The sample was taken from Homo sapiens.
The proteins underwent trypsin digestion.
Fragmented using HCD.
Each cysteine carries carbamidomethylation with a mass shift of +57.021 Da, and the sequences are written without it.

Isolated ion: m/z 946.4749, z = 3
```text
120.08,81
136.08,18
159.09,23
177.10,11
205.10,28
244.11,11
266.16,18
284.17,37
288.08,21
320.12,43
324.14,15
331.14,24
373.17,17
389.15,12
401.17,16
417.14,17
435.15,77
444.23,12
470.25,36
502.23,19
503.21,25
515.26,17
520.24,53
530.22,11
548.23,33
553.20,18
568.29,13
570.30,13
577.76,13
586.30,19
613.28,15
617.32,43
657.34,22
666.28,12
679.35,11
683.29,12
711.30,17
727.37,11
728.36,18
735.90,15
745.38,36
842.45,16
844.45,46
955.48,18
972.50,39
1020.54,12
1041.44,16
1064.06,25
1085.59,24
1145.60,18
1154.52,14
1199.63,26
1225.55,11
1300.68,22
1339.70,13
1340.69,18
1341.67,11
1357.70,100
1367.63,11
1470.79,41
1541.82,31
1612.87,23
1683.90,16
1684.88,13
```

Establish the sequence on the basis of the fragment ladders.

Taking the precursor at m/z 946.4749 with its charge of 3+, we get a neutral mass of 2836.403 Da.

y series, reading in from the C-terminus, initial value water plus a proton (19.018):
y2 284.17: +265.15 = tentatively H + K, order unknown
y3 470.25: +186.08 = W
y4 617.32: +147.07 = F
y5 745.38: +128.06 = Q
y6 844.45: +99.07 = V
y7 972.50: +128.05 = Q
y8 1085.59: +113.09 = L/I
y9 1199.63: +114.04 = N
y10 1300.68: +101.05 = T
y11 1357.70: +57.02 = G
y12 1470.79: +113.09 = L/I
y13 1541.82: +71.03 = A
y14 1612.87: +71.05 = A
y15 1683.90: +71.03 = A
MH+ exceeds the last y ion by 1153.51, corresponding to unidentified residues

b ladder from the N-terminus, baseline proton = 1.007:
b2 205.10: +204.09 = tentatively F + G, order unknown
b3 320.12: +115.02 = D
b4 435.15: +115.03 = D
b5 548.23: +113.08 = L/I
b6 711.30: +163.07 = Y
b ion 1041.44: +330.14 = unidentified residues
b ion 1154.52: +113.08 = L/I
b ion 1225.55: +71.03 = A
b ion 1367.63: +142.08 = perhaps A + A

Combined: (204.09 Da)DDLY(330.14 Da)LAAALGTNLQVQFW(265.15 Da). These steps give only the mass of each gap. Any L could be I.

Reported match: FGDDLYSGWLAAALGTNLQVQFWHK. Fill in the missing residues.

The gap of 204.09 is FG, calculated 204.090.
The gap of 330.14 is SGW, calculated 330.133.
The gap of 265.15 is HK, calculated 265.154.
Peptide mass: 2836.397 Da (calculated).

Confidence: 99%
Fragment matches: 284.17 y2 +HK | 470.25 y3 +W | 617.32 y4 +F | 745.38 y5 +Q | 844.45 y6 +V | 972.50 y7 +Q | 1085.59 y8 +L | 1199.63 y9 +N | 1300.68 y10 +T | 1357.70 y11 +G | 679.35 y11++ | 1470.79 y12 +L | 735.90 y12++ | 1541.82 y13 +A | 1612.87 y14 +A | 1683.90 y15 +A | 842.45 y15++ | 1020.54 y18++ +GWL | 1064.06 y19++ +S | 1145.60 y20++ +Y | 205.10 b2 +FG | 320.12 b3 +D | 435.15 b4 +D | 548.23 b5 +L | 711.30 b6 +Y | 1041.44 b9 +SGW | 1154.52 b10 +L | 1225.55 b11 +A | 1367.63 b13 +AA | 266.16 y2-H2O | 728.36 y5-NH3 | 955.48 y7-NH3 | 1339.70 y11-H2O | 1340.69 y11-NH3 | 417.14 b4-H2O | 530.22 b5-H2O | 177.10 a2 | 520.24 a5 | 244.11 GW internal | 288.08 GDD internal | 324.14 WH internal | 331.14 SGW internal | 401.17 GDDL internal | 444.23 SGWL internal | 120.08 immonium F | 136.08 immonium Y | 159.09 immonium W